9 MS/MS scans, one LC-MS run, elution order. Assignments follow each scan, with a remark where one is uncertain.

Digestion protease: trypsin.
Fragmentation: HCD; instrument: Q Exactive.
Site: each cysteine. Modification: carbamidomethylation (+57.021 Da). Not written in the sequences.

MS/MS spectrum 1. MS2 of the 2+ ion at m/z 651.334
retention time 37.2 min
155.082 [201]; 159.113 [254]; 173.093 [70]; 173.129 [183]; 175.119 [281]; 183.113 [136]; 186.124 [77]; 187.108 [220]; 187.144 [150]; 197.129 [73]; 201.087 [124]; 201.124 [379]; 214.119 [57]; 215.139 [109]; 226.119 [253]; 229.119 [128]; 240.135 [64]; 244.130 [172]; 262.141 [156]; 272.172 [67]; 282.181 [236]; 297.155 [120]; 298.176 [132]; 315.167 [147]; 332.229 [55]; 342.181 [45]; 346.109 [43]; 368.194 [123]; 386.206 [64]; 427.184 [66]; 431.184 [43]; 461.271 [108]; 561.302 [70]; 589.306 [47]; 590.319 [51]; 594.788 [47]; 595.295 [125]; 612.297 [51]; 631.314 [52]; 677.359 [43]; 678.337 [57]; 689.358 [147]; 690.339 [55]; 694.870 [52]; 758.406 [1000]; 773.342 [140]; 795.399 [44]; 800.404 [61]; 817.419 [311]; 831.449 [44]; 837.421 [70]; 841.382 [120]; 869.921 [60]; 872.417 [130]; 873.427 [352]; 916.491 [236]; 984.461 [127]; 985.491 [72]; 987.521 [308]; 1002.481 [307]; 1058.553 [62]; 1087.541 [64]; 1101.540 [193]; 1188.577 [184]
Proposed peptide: unknown
Observed mass: 1300.653 Da

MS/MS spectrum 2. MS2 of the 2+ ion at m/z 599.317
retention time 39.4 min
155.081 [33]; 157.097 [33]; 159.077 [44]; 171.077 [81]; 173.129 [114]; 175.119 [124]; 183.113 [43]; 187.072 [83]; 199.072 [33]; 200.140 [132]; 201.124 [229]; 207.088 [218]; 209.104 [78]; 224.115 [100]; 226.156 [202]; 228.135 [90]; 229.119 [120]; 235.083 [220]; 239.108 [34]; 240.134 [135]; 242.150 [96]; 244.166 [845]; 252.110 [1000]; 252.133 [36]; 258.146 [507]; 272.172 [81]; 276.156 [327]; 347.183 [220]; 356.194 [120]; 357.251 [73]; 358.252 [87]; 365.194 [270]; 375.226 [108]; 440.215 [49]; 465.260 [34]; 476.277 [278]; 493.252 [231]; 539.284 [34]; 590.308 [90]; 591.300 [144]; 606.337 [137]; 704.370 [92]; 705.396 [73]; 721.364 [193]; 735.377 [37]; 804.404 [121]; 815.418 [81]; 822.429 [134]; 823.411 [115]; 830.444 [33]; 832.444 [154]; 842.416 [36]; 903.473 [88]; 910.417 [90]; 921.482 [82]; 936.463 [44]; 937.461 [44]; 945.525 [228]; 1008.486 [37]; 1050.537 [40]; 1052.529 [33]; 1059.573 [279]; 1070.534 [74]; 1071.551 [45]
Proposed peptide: HNIQIDTVEK via the M+1 peak - 0.99
Chemical formula: C51H85N15O18
Observed mass: 1196.619 Da (M+1 peak)
Fragment annotation:
155.081 [33] unassigned; 157.097 [33] unassigned; 159.077 [44] unassigned; 171.077 [81] unassigned; 173.129 [114] TV-CO internal; 175.119 [124] unassigned; 183.113 [43] TV-H2O internal; 187.072 [83] unassigned; 199.072 [33] unassigned; 200.140 [132] NI-CO internal; 201.124 [229] TV internal; 207.088 [218] unassigned; 209.104 [78] unassigned; 224.115 [100] a2+; 226.156 [202] unassigned; 228.135 [90] NI internal; 229.119 [120] ID internal; 235.083 [220] b2-NH3+; 239.108 [34] unassigned; 240.134 [135] unassigned; 242.150 [96] IQ internal; 244.166 [845] unassigned; 252.110 [1000] b2+; 252.133 [36] unassigned; 258.146 [507] y2-H2O+; 272.172 [81] unassigned; 276.156 [327] y2+; 347.183 [220] b3-H2O+; 356.194 [120] NIQ internal; 357.251 [73] unassigned; 358.252 [87] unassigned; 365.194 [270] b3+; 375.226 [108] y3+; 440.215 [49] unassigned; 465.260 [34] a4+; 476.277 [278] y4+; 493.252 [231] b4+; 539.284 [34] unassigned; 590.308 [90] parent-NH3++; 591.300 [144] y5+; 606.337 [137] b5+; 704.370 [92] unassigned; 705.396 [73] unassigned; 721.364 [193] b6+; 735.377 [37] unassigned; 804.404 [121] b7-H2O+; 815.418 [81] y7-NH3+; 822.429 [134] unassigned; 823.411 [115] unassigned; 830.444 [33] unassigned; 832.444 [154] y7+; 842.416 [36] unassigned; 903.473 [88] b8-H2O+; 910.417 [90] unassigned; 921.482 [82] b8+; 936.463 [44] unassigned; 937.461 [44] unassigned; 945.525 [228] y8+; 1008.486 [37] unassigned; 1050.537 [40] unassigned; 1052.529 [33] unassigned; 1059.573 [279] y9+; 1070.534 [74] unassigned; 1071.551 [45] unassigned

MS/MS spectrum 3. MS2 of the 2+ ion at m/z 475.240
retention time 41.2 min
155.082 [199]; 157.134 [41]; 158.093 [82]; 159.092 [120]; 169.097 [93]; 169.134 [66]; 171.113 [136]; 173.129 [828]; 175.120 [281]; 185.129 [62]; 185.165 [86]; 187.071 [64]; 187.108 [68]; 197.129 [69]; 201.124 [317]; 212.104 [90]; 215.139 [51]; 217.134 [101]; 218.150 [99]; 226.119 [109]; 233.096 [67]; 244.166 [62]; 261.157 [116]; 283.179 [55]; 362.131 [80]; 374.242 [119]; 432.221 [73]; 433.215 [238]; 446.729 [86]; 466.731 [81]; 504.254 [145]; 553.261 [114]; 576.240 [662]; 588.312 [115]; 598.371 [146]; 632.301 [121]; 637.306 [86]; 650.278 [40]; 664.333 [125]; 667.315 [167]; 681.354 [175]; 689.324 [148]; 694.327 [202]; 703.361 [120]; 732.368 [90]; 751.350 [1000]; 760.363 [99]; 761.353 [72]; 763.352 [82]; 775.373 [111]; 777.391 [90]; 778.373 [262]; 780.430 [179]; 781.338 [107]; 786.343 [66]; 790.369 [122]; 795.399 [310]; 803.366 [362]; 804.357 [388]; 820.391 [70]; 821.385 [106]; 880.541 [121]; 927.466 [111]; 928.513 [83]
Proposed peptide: GPNGLDLNK, carrying a sodium ion in place of a proton (+21.982 Da) at an undetermined site - 0.90
Observed mass: 948.465 Da
Fragment annotation:
155.082 [199] b2+; 157.134 [41] unassigned; 158.093 [82] unassigned; 159.092 [120] unassigned; 169.097 [93] unassigned; 169.134 [66] unassigned; 171.113 [136] unassigned; 173.129 [828] unassigned; 175.120 [281] unassigned; 185.129 [62] unassigned; 185.165 [86] unassigned; 187.071 [64] unassigned; 187.108 [68] unassigned; 197.129 [69] unassigned; 201.124 [317] unassigned; 212.104 [90] unassigned; 215.139 [51] unassigned; 217.134 [101] unassigned; 218.150 [99] unassigned; 226.119 [109] unassigned; 233.096 [67] unassigned; 244.166 [62] unassigned; 261.157 [116] y2+; 283.179 [55] unassigned; 362.131 [80] unassigned; 374.242 [119] y3+; 432.221 [73] unassigned; 433.215 [238] unassigned; 446.729 [86] y8++; 466.731 [81] parent-NH3++; 504.254 [145] unassigned; 553.261 [114] unassigned; 576.240 [662] b6+; 588.312 [115] unassigned; 598.371 [146] unassigned; 632.301 [121] PNGLD(+21.98)L internal; 637.306 [86] unassigned; 650.278 [40] unassigned; 664.333 [125] y6-NH3+; 667.315 [167] unassigned; 681.354 [175] y6+; 689.324 [148] b7+; 694.327 [202] unassigned; 703.361 [120] unassigned; 732.368 [90] unassigned; 751.350 [1000] unassigned; 760.363 [99] unassigned; 761.353 [72] unassigned; 763.352 [82] unassigned; 775.373 [111] a8+; 777.391 [90] y7-H2O+; 778.373 [262] y7-NH3+; 780.430 [179] unassigned; 781.338 [107] unassigned; 786.343 [66] b8-NH3+; 790.369 [122] unassigned; 795.399 [310] y7+; 803.366 [362] b8+; 804.357 [388] unassigned; 820.391 [70] unassigned; 821.385 [106] unassigned; 880.541 [121] unassigned; 927.466 [111] unassigned; 928.513 [83] unassigned

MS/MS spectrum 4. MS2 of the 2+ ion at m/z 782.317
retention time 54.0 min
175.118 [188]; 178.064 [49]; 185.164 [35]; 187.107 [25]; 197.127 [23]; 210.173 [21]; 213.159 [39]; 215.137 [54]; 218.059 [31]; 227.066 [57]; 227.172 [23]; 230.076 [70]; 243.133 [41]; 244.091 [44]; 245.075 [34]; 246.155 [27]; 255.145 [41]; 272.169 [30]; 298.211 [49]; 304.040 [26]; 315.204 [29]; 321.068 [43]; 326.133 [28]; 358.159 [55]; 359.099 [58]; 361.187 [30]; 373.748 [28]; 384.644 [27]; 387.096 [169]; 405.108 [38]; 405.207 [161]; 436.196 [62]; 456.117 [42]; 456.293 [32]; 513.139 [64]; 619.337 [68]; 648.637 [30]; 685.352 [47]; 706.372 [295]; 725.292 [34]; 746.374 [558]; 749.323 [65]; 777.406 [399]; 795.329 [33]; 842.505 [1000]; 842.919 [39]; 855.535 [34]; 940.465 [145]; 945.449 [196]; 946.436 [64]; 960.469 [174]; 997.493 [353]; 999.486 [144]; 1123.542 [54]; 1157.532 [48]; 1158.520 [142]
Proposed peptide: EDCCGYASTITER via the M+2 peak - 0.99
Chemical formula: C61H96N18O26S2
Observed mass: 1562.619 Da (M+2 peak)
Fragment annotation:
175.118 [188] y1+; 178.064 [49] unassigned; 185.164 [35] unassigned; 187.107 [25] unassigned; 197.127 [23] unassigned; 210.173 [21] unassigned; 213.159 [39] unassigned; 215.137 [54] unassigned; 218.059 [31] unassigned; 227.066 [57] b2-H2O+; 227.172 [23] unassigned; 230.076 [70] unassigned; 243.133 [41] unassigned; 244.091 [44] unassigned; 245.075 [34] b2+; 246.155 [27] unassigned; 255.145 [41] unassigned; 272.169 [30] unassigned; 298.211 [49] unassigned; 304.040 [26] unassigned; 315.204 [29] unassigned; 321.068 [43] unassigned; 326.133 [28] unassigned; 358.159 [55] unassigned; 359.099 [58] unassigned; 361.187 [30] unassigned; 373.748 [28] unassigned; 384.644 [27] unassigned; 387.096 [169] b3-H2O+; 405.108 [38] b3+; 405.207 [161] y3+; 436.196 [62] unassigned; 456.117 [42] unassigned; 456.293 [32] unassigned; 513.139 [64] unassigned; 619.337 [68] y5+; 648.637 [30] unassigned; 685.352 [47] unassigned; 706.372 [295] y6+; 725.292 [34] unassigned; 746.374 [558] unassigned; 749.323 [65] unassigned; 777.406 [399] y7+; 795.329 [33] unassigned; 842.505 [1000] unassigned; 842.919 [39] unassigned; 855.535 [34] unassigned; 940.465 [145] y8+; 945.449 [196] unassigned; 946.436 [64] unassigned; 960.469 [174] unassigned; 997.493 [353] y9+; 999.486 [144] unassigned; 1123.542 [54] unassigned; 1157.532 [48] y10+; 1158.520 [142] unassigned

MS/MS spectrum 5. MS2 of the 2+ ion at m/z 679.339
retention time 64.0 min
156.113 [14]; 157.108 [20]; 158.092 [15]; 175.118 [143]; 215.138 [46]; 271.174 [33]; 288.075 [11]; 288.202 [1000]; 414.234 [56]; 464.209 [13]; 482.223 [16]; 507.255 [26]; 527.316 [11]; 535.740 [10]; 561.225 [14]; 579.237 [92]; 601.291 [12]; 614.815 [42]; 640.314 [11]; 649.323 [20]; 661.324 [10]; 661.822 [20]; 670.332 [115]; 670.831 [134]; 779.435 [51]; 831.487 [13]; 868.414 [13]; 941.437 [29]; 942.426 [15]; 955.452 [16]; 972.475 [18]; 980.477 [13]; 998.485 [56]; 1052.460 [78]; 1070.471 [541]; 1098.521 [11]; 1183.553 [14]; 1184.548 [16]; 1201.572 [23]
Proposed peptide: EIAQDFKTDLR + a sodium ion in place of a proton (+21.982 Da) (site open) - 0.90
Observed mass: 1356.663 Da
Fragment annotation:
156.113 [14] unassigned; 157.108 [20] y1-H2O+; 158.092 [15] y1-NH3+; 175.118 [143] y1+; 215.138 [46] a2+; 271.174 [33] y2-NH3+; 288.075 [11] unassigned; 288.202 [1000] y2+; 414.234 [56] unassigned; 464.209 [13] unassigned; 482.223 [16] unassigned; 507.255 [26] unassigned; 527.316 [11] unassigned; 535.740 [10] b9++; 561.225 [14] b5-H2O+; 579.237 [92] b5+; 601.291 [12] unassigned; 614.815 [42] y10++; 640.314 [11] unassigned; 649.323 [20] unassigned; 661.324 [10] unassigned; 661.822 [20] unassigned; 670.332 [115] parent-H2O++; 670.831 [134] parent-H2O++ M+1; 779.435 [51] y6+; 831.487 [13] unassigned; 868.414 [13] unassigned; 941.437 [29] unassigned; 942.426 [15] unassigned; 955.452 [16] b8+; 972.475 [18] unassigned; 980.477 [13] unassigned; 998.485 [56] unassigned; 1052.460 [78] b9-H2O+; 1070.471 [541] b9+; 1098.521 [11] y9-NH3+; 1183.553 [14] b10+; 1184.548 [16] b10+ M+1; 1201.572 [23] unassigned

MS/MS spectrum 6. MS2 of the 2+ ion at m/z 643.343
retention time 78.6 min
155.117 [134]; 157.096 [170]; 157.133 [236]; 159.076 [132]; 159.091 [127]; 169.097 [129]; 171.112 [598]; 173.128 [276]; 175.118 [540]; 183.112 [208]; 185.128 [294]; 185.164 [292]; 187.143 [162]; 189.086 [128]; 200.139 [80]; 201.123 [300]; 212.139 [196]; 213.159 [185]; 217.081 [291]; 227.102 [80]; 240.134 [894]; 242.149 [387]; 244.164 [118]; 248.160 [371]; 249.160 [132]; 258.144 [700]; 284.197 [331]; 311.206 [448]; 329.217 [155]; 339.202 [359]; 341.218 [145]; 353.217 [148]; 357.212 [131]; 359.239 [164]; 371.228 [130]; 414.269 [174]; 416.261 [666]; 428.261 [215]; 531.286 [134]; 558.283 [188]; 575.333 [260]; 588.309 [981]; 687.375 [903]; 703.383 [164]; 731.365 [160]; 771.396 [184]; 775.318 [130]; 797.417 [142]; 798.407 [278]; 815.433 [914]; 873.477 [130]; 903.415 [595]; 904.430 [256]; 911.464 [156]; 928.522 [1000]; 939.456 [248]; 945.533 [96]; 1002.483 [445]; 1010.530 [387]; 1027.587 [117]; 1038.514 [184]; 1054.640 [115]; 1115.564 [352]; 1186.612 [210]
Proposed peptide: VALVGDAAGYVTK and a sodium ion in place of a proton (+21.982 Da), position not fixed by the fragments - 0.90
Observed mass: 1284.671 Da
Fragment annotation:
155.117 [134] unassigned; 157.096 [170] unassigned; 157.133 [236] unassigned; 159.076 [132] unassigned; 159.091 [127] unassigned; 169.097 [129] unassigned; 171.112 [598] b2+; 173.128 [276] unassigned; 175.118 [540] unassigned; 183.112 [208] unassigned; 185.128 [294] unassigned; 185.164 [292] unassigned; 187.143 [162] unassigned; 189.086 [128] unassigned; 200.139 [80] unassigned; 201.123 [300] unassigned; 212.139 [196] unassigned; 213.159 [185] unassigned; 217.081 [291] unassigned; 227.102 [80] unassigned; 240.134 [894] unassigned; 242.149 [387] unassigned; 244.164 [118] unassigned; 248.160 [371] y2+; 249.160 [132] unassigned; 258.144 [700] unassigned; 284.197 [331] b3+; 311.206 [448] unassigned; 329.217 [155] y3-H2O+; 339.202 [359] unassigned; 341.218 [145] unassigned; 353.217 [148] unassigned; 357.212 [131] unassigned; 359.239 [164] unassigned; 371.228 [130] unassigned; 414.269 [174] unassigned; 416.261 [666] unassigned; 428.261 [215] unassigned; 531.286 [134] unassigned; 558.283 [188] y11++; 575.333 [260] unassigned; 588.309 [981] unassigned; 687.375 [903] unassigned; 703.383 [164] unassigned; 731.365 [160] unassigned; 771.396 [184] unassigned; 775.318 [130] unassigned; 797.417 [142] unassigned; 798.407 [278] unassigned; 815.433 [914] unassigned; 873.477 [130] unassigned; 903.415 [595] y9+; 904.430 [256] unassigned; 911.464 [156] unassigned; 928.522 [1000] unassigned; 939.456 [248] b10+; 945.533 [96] unassigned; 1002.483 [445] y10+; 1010.530 [387] a11+; 1027.587 [117] unassigned; 1038.514 [184] b11+; 1054.640 [115] unassigned; 1115.564 [352] y11+; 1186.612 [210] y12+

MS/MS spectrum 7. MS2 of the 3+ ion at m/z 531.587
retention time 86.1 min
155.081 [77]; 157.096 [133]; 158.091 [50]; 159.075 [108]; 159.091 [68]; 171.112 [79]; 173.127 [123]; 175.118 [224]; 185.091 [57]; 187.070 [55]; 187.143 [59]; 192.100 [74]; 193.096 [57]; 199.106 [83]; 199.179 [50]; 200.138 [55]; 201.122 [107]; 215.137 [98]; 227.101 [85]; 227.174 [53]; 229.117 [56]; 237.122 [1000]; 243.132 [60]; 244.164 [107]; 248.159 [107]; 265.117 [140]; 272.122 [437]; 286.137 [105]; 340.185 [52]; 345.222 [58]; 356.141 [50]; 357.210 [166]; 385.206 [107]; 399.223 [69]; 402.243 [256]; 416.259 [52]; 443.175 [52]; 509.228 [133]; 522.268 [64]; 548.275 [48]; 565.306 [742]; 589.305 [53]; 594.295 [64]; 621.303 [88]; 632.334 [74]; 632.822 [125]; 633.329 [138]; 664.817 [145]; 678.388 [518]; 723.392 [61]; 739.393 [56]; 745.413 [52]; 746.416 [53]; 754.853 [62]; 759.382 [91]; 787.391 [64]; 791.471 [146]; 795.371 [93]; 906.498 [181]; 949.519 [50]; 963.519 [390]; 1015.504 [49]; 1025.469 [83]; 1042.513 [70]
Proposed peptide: TYSPEEVSAM(+15.99)VLTK plus a sodium ion in place of a proton (+21.982 Da), site not determined - 0.40
Observed mass: 1591.739 Da
Fragment annotation:
155.081 [77] unassigned; 157.096 [133] unassigned; 158.091 [50] unassigned; 159.075 [108] unassigned; 159.091 [68] unassigned; 171.112 [79] unassigned; 173.127 [123] unassigned; 175.118 [224] unassigned; 185.091 [57] unassigned; 187.070 [55] unassigned; 187.143 [59] unassigned; 192.100 [74] unassigned; 193.096 [57] unassigned; 199.106 [83] unassigned; 199.179 [50] unassigned; 200.138 [55] unassigned; 201.122 [107] unassigned; 215.137 [98] unassigned; 227.101 [85] unassigned; 227.174 [53] unassigned; 229.117 [56] unassigned; 237.122 [1000] a2+; 243.132 [60] unassigned; 244.164 [107] unassigned; 248.159 [107] y2+; 265.117 [140] b2+; 272.122 [437] unassigned; 286.137 [105] unassigned; 340.185 [52] unassigned; 345.222 [58] unassigned; 356.141 [50] unassigned; 357.210 [166] unassigned; 385.206 [107] unassigned; 399.223 [69] unassigned; 402.243 [256] unassigned; 416.259 [52] unassigned; 443.175 [52] unassigned; 509.228 [133] unassigned; 522.268 [64] unassigned; 548.275 [48] unassigned; 565.306 [742] unassigned; 589.305 [53] y11-CH4SO++; 594.295 [64] unassigned; 621.303 [88] y11++; 632.334 [74] unassigned; 632.822 [125] y12-CH4SO++; 633.329 [138] y12-CH4SO++ M+1; 664.817 [145] y12++; 678.388 [518] y6+; 723.392 [61] unassigned; 739.393 [56] unassigned; 745.413 [52] unassigned; 746.416 [53] unassigned; 754.853 [62] unassigned; 759.382 [91] unassigned; 787.391 [64] unassigned; 791.471 [146] unassigned; 795.371 [93] unassigned; 906.498 [181] unassigned; 949.519 [50] unassigned; 963.519 [390] unassigned; 1015.504 [49] y9+; 1025.469 [83] unassigned; 1042.513 [70] unassigned

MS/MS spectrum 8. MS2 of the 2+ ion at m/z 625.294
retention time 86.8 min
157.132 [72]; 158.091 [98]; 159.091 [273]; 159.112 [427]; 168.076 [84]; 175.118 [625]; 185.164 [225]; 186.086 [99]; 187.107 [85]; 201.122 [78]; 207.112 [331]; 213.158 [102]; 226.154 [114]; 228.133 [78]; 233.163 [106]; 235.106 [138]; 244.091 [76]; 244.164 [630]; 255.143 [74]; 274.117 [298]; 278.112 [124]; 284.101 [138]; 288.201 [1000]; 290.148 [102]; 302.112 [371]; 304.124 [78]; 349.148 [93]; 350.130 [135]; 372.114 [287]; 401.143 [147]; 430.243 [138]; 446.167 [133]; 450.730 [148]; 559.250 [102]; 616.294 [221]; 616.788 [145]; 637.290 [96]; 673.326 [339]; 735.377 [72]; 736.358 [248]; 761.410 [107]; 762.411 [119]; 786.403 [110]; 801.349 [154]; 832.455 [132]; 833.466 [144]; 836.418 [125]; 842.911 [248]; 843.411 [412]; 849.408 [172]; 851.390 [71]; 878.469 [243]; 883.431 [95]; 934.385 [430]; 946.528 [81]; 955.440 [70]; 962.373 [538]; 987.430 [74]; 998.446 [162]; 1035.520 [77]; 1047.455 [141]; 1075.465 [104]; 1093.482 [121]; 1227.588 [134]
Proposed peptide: AYDFVSQELR + a sodium ion in place of a proton (+21.982 Da) (site open) - 0.15 / AYDFVSQEIR, carrying a sodium ion in place of a proton (+21.982 Da) at an undetermined site - 0.10
These differ only by I and L, which have the same mass.
Observed mass: 1248.573 Da
Fragment annotation under the best match:
157.132 [72] unassigned; 158.091 [98] y1-NH3+; 159.091 [273] unassigned; 159.112 [427] unassigned; 168.076 [84] unassigned; 175.118 [625] y1+; 185.164 [225] unassigned; 186.086 [99] unassigned; 187.107 [85] unassigned; 201.122 [78] unassigned; 207.112 [331] a2+; 213.158 [102] unassigned; 226.154 [114] unassigned; 228.133 [78] unassigned; 233.163 [106] unassigned; 235.106 [138] b2+; 244.091 [76] unassigned; 244.164 [630] unassigned; 255.143 [74] unassigned; 274.117 [298] unassigned; 278.112 [124] unassigned; 284.101 [138] unassigned; 288.201 [1000] y2+; 290.148 [102] unassigned; 302.112 [371] unassigned; 304.124 [78] unassigned; 349.148 [93] unassigned; 350.130 [135] unassigned; 372.114 [287] b3+; 401.143 [147] unassigned; 430.243 [138] unassigned; 446.167 [133] unassigned; 450.730 [148] unassigned; 559.250 [102] unassigned; 616.294 [221] unassigned; 616.788 [145] unassigned; 637.290 [96] unassigned; 673.326 [339] unassigned; 735.377 [72] unassigned; 736.358 [248] unassigned; 761.410 [107] unassigned; 762.411 [119] unassigned; 786.403 [110] unassigned; 801.349 [154] unassigned; 832.455 [132] unassigned; 833.466 [144] unassigned; 836.418 [125] unassigned; 842.911 [248] unassigned; 843.411 [412] unassigned; 849.408 [172] unassigned; 851.390 [71] unassigned; 878.469 [243] y7+; 883.431 [95] unassigned; 934.385 [430] a8+; 946.528 [81] unassigned; 955.440 [70] unassigned; 962.373 [538] b8+; 987.430 [74] unassigned; 998.446 [162] y8-NH3+; 1035.520 [77] unassigned; 1047.455 [141] unassigned; 1075.465 [104] b9+; 1093.482 [121] unassigned; 1227.588 [134] unassigned

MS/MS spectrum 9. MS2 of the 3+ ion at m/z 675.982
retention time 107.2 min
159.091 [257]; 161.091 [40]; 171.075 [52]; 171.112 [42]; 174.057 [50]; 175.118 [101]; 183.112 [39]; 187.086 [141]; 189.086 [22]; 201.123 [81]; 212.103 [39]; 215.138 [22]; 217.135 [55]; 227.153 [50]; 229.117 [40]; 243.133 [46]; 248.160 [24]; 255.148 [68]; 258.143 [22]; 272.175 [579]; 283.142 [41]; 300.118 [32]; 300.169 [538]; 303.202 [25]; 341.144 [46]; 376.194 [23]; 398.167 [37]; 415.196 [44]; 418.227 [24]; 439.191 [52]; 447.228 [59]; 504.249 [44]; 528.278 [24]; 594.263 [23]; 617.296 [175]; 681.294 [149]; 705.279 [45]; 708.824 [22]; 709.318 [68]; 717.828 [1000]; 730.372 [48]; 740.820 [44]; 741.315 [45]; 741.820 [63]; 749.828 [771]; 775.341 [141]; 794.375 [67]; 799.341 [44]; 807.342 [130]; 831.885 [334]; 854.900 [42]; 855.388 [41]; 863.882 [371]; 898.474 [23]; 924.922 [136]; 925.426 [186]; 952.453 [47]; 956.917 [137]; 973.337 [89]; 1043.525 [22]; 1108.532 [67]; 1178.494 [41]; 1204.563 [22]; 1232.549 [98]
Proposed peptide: IWLDPNEVNEISM(+15.99)ANSR with a sodium ion in place of a proton (+21.982 Da) (unlocalised) - 0.90
Observed mass: 2024.924 Da
Fragment annotation:
159.091 [257] imm(W); 161.091 [40] unassigned; 171.075 [52] unassigned; 171.112 [42] unassigned; 174.057 [50] unassigned; 175.118 [101] y1+; 183.112 [39] IS-H2O internal; 187.086 [141] unassigned; 189.086 [22] unassigned; 201.123 [81] IS internal; 212.103 [39] PN internal; 215.138 [22] EI-CO internal; 217.135 [55] unassigned; 227.153 [50] unassigned; 229.117 [40] LD internal; 243.133 [46] EI internal; 248.160 [24] unassigned; 255.148 [68] unassigned; 258.143 [22] unassigned; 272.175 [579] a2+; 283.142 [41] unassigned; 300.118 [32] unassigned; 300.169 [538] b2+; 303.202 [25] unassigned; 341.144 [46] unassigned; 376.194 [23] y3+; 398.167 [37] unassigned; 415.196 [44] WLD internal; 418.227 [24] unassigned; 439.191 [52] unassigned; 447.228 [59] y4+; 504.249 [44] unassigned; 528.278 [24] b4+; 594.263 [23] y5+; 617.296 [175] y6-CH4SO+; 681.294 [149] y6+; 705.279 [45] PNE(+21.98)VNE internal; 708.824 [22] unassigned; 709.318 [68] unassigned; 717.828 [1000] y13-CH4SO++; 730.372 [48] unassigned; 740.820 [44] y13-H2O++; 741.315 [45] y13-NH3++; 741.820 [63] y13-NH3++ M+1; 749.828 [771] y13++; 775.341 [141] y14-CH4SO++; 794.375 [67] y7+; 799.341 [44] unassigned; 807.342 [130] y14++; 831.885 [334] y15-CH4SO++; 854.900 [42] unassigned; 855.388 [41] unassigned; 863.882 [371] y15++; 898.474 [23] unassigned; 924.922 [136] y16-CH4SO++; 925.426 [186] y16-CH4SO++ M+1; 952.453 [47] unassigned; 956.917 [137] y16++; 973.337 [89] unassigned; 1043.525 [22] unassigned; 1108.532 [67] unassigned; 1178.494 [41] unassigned; 1204.563 [22] unassigned; 1232.549 [98] b10+